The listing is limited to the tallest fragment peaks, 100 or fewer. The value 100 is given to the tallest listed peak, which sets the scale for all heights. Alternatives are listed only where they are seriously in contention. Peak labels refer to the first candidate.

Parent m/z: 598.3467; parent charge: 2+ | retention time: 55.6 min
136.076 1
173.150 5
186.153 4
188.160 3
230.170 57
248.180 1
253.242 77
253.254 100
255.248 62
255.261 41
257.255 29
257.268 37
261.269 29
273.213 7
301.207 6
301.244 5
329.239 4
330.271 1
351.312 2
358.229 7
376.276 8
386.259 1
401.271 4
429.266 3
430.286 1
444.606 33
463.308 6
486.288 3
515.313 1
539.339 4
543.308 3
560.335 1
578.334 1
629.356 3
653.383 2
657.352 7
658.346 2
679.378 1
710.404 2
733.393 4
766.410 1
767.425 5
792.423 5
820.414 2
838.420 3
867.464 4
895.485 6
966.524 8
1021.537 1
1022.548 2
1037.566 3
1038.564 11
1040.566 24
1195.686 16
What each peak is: 376.28 = y1+; 539.34 = y2+; 653.38 = y3+; 710.40 = y4+; 767.43 = y5+; 895.49 = y7+; 301.21 = b1+; 358.23 = b2+; 429.27 = b3+; 486.29 = b4+; 543.31 = b5+; 657.35 = b6+; 820.41 = b7+; 273.21 = a1+; 401.27 = a3+; 515.31 = a5+; 629.36 = a6+; 792.42 = a7+; 1195.69 = parent+; 136.08 = imm. Y; 230.17 = whole tag
ID: (tmt)-AGAGGNYK(tmt)
Probability correct: 0.90
PTMs: a TMT 6/10/11-plex tag on the N-terminus and a TMT 6/10/11-plex tag on K8
Chemical formula: C47[13C]8H88N12[15N]2O15
Monoisotopic mass: 1194.6763 Da
Explained intensity: 23%
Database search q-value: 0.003
Precursor neutral mass: 1194.679 Da

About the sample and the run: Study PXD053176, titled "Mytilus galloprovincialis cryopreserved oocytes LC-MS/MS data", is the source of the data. Sample origin: Mytilus galloprovincialis. Conditions of this sample: material: oocytes; multiplexed conditions: seawater control, DMSO 1.5 M, ethylene glycol 1.5 M, each cryoprotectant with flash freezing or monitored slow freezing; fraction: 4. The protease used was trypsin. Measured on LTQ Orbitrap Elite.